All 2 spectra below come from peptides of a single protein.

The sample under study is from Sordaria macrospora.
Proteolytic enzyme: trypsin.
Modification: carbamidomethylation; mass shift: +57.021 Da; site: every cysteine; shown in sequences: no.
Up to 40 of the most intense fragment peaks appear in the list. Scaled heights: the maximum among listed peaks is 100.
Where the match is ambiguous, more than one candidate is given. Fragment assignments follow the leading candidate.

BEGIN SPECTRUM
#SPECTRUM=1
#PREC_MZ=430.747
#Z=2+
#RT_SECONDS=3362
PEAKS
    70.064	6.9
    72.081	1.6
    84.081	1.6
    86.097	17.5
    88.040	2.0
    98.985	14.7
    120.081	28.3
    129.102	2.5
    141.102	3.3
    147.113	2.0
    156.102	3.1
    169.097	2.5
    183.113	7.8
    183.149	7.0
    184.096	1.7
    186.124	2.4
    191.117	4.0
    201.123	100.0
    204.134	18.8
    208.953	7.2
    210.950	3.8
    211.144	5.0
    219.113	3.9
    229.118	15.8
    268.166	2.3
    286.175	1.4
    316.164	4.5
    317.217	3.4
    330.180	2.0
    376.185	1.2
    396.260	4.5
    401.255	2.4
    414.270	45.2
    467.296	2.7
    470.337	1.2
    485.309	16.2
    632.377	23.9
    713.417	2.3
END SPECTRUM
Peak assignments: 147.11 = y1 +K | 204.13 = y2 +G | 317.22 = y3 +I | 414.27 = y4 +P | 485.31 = y5 +A | 632.38 = y6 +F | 229.12 = b2 +DL | 376.19 = b3 +F | 129.10 = y1-H2O | 186.12 = y2-H2O | 396.26 = y4-H2O | 88.04 = a1 | 201.12 = a2 | 141.10 = int(AP-CO) | 169.10 = int(AP) | 183.15 = int(PI-CO) | 191.12 = int(FA-CO) | 211.14 = int(PI) | 219.11 = int(FA) | 268.17 = int(PIG) | 316.16 = int(FAP) | 70.06 = Imm-P | 84.08 = Imm-K-NH3 | 86.10 = Imm-L/I | 120.08 = Imm-F
Shortlist:
1. DLFAPIGK, 99%

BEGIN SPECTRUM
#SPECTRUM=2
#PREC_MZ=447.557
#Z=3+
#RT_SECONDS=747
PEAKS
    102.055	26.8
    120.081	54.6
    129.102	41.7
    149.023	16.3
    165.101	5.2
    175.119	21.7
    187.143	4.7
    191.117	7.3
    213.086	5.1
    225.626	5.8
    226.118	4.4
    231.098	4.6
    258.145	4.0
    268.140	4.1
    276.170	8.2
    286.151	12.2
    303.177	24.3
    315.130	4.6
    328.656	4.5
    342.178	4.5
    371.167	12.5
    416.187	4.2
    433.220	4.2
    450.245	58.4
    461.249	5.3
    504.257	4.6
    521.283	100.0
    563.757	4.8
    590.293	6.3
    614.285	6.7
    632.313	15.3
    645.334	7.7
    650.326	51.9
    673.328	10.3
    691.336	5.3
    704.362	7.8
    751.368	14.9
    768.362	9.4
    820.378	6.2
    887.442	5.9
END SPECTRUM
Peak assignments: 175.12 = y1 +R | 303.18 = y2 +Q | 450.25 = y3 +F | 225.63 = y3^2 | 521.28 = y4 +A | 650.33 = y5 +E | 751.37 = y6 +T | 276.17 = b2 +FK | 461.25 = b4 +GQ | 590.29 = b5 +E | 691.34 = b6 +T | 820.38 = b7 +E | 286.15 = y2-NH3 | 433.22 = y3-NH3 | 504.26 = y4-NH3 | 632.31 = y5-H2O | 673.33 = b6-H2O | 213.09 = int(ET-H2O) | 231.10 = int(ET) | 315.13 = int(GQE) | 102.06 = Imm-E | 120.08 = Imm-F
Shortlist:
1. FKGQETEAFQR, 98%

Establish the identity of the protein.
AB hydrolase-1 domain-containing protein (SMACR_05061, A0A8S8ZRK5).

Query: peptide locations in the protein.
DLFAPIGK (9-16), FKGQETEAFQR (151-161).

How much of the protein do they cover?
19 of 308 residues; coverage 6%.